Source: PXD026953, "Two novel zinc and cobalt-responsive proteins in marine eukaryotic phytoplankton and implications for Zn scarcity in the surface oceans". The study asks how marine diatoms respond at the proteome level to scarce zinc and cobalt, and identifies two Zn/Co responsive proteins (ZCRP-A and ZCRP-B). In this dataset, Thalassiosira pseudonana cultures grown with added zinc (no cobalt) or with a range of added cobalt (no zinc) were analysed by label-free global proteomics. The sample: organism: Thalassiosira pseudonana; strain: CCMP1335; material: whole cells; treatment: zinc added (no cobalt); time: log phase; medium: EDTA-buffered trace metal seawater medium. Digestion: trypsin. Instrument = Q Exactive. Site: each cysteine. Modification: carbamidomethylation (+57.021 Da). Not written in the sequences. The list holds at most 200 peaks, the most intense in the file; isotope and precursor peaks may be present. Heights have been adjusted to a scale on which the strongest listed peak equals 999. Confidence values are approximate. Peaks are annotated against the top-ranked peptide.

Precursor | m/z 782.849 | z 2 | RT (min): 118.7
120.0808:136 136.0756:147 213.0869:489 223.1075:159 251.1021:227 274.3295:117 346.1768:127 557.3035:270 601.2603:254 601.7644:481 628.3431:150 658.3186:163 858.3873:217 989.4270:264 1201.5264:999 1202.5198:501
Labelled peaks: y5 (557.3035); y6 (628.3431); y8 (858.3873); y9 (989.4270); y11 (1201.5264); y11++ (601.2603); b2 (251.1021); b3-H2O (346.1768); a2 (223.1075); PD internal (213.0869); imm Y (136.0756); y11 13C (1202.5198)
Candidates:
1. YSLPDMDDAPAVDR (90%)
Molecular formula: C66H101N17O25S
Explained intensity: 81%
Bonds covered: 6 of 13
From protein: V-type proton ATPase subunit a (THAPSDRAFT_40728, B8C2N9)
Residues: 260-273
Precursor neutral mass: 1563.683 Da
Order taken from the database: Y1-S2, P4-D5, P10-R14